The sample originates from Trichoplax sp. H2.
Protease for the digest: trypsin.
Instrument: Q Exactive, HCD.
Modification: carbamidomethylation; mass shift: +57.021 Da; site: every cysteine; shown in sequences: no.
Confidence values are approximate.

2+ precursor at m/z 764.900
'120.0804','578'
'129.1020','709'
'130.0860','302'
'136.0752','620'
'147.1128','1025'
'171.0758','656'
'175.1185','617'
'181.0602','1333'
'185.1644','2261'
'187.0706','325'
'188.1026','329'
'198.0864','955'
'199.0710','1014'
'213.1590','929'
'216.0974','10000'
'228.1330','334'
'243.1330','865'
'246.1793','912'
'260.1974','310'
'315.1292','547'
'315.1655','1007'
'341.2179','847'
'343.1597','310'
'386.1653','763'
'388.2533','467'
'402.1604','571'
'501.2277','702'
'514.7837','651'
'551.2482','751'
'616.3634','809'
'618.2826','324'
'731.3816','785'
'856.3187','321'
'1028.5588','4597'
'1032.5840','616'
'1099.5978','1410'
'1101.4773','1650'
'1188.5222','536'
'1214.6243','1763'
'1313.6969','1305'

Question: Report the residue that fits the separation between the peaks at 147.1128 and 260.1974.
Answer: gap=113.0846; residue=leucine or isoleucine (L/I); residue mass=113.0841

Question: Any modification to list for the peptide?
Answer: The answer is no.

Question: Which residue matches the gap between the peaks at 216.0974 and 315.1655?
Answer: The two peaks differ by 99.0681; this matches valine (V), residue mass 99.0684.

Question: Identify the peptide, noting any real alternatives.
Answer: SQVDAPSIDLDQIK
Estimated confidence: very strong, 99%
Also possible: none in contention

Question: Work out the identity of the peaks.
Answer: y1 (147.1128); y2 (260.1974); y3 (388.2533); y5 (616.3634); y9 (1028.5588); y9(2+) (514.7837); y10 (1099.5978); y11 (1214.6243); y12 (1313.6969); b2 (216.0974); b3 (315.1655); b5 (501.2277); y1-H2O (129.1020); y1-NH3 (130.0860); b2-H2O (198.0864); b2-NH3 (199.0710); a2 (188.1026); internal DA (187.0706); internal QV (228.1330); internal QVD (343.1597)